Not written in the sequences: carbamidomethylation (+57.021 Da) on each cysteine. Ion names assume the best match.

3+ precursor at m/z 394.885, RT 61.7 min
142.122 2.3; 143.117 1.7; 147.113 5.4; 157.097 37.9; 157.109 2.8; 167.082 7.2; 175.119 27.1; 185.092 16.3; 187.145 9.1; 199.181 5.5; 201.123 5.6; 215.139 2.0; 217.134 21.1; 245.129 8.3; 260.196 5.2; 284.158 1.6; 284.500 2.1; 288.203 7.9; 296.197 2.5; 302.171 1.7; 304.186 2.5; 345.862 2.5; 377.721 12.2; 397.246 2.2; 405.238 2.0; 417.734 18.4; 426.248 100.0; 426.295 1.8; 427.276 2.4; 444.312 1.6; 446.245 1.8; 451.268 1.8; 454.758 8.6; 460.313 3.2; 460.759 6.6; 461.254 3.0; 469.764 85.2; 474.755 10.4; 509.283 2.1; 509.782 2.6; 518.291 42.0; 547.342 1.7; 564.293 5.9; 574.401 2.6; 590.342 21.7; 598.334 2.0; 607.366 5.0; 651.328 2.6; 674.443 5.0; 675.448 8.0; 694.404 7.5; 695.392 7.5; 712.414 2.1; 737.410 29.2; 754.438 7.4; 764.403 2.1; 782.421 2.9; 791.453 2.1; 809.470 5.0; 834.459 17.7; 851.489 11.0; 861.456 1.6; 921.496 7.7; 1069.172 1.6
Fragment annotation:
175.119: y1+ +R
288.203: y2+ +L
607.366: y4+ +YR
304.186: y4++
754.438: y5+ +F
377.721: y5++
851.489: y6+ +P
426.248: y6++
284.500: y6+++
469.764: y7++ +S
518.291: y8++ +P
345.862: y8+++
245.129: b2+ +FP
157.109: y1-H2O+
426.295: y3-H2O+
427.276: y3-NH3+
590.342: y4-NH3+
737.410: y5-NH3+
834.459: y6-NH3+
417.734: y6-NH3++
921.496: y7-NH3+
460.759: y7-H2O++
461.254: y7-NH3++
509.283: y8-H2O++
509.782: y8-NH3++
217.134: a2+
157.097: internal-PS-CO
167.082: internal-PS-H2O
185.092: internal-PS
564.293: internal-PFYR
Candidate: FPSPFYRLR (0.99)
Theoretical neutral mass: 1181.6346 Da
Cleavages seen: 7 of 8
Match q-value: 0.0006
From protein: Tartrate-resistant acid phosphatase type 5 (ACP5, F6WFF6)
Organism: Equus caballus
Termini: one end was not made by the enzyme

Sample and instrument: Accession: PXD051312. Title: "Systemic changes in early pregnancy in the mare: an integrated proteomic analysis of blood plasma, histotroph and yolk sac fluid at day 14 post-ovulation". The sample was obtained from Equus caballus. Proteolysis was carried out with trypsin. The technique used to fragment the peptides was HCD.